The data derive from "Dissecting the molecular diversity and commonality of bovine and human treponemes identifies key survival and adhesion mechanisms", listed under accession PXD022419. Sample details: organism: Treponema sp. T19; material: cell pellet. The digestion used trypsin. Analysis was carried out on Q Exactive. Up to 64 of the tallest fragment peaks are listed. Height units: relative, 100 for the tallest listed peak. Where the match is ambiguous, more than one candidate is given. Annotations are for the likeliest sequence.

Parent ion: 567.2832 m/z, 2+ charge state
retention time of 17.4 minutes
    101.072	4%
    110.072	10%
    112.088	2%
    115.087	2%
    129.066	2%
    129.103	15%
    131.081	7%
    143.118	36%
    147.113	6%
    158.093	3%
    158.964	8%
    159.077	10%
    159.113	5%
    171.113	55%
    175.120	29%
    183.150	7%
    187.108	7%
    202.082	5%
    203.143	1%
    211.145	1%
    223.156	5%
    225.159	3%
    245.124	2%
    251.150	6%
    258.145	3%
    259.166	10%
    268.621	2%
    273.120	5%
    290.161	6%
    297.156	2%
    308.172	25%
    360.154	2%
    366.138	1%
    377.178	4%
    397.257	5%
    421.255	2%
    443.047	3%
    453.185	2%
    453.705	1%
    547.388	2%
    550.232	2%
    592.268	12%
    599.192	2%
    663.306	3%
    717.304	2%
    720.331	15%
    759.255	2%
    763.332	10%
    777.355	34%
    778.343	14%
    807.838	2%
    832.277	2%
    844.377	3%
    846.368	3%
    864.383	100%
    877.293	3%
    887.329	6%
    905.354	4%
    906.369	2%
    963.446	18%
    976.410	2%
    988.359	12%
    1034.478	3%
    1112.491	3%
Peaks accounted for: y1 +R = 175.120, y3 +SD = 377.178, y5 +SQ = 592.268, y6 +A = 663.306, y7 +G = 720.331, y8 +G = 777.355, y9 +S = 864.383, y10 +V = 963.446, y11 +A = 1034.478, b2 +VA = 171.113, y1-NH3 = 158.093, y2-NH3 = 273.120, y3-NH3 = 360.154, y9-H2O = 846.368, a2 = 143.118, internal GA = 129.066, internal AS-CO = 131.081, internal AS = 159.077, internal VS-CO = 159.113, internal VS = 187.108, internal SGG = 202.082, internal AVS = 258.145, Q immonium = 101.072, R-NH3 immonium = 112.088
Candidates:
#1 VAVSGGASQSDR - near certain, 99%
PTMs: none
Mass error: +4.0 ppm
Matched intensity: 65%
Bond coverage: 9 of 11
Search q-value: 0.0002
Source protein: Carbohydrate kinase (HMPREF9195_01990, A0AA87NNJ4)
Protein positions: 414-425
Observed mass: 1132.552 Da
Residues the ladder does not order: S8-Q9, S10-D11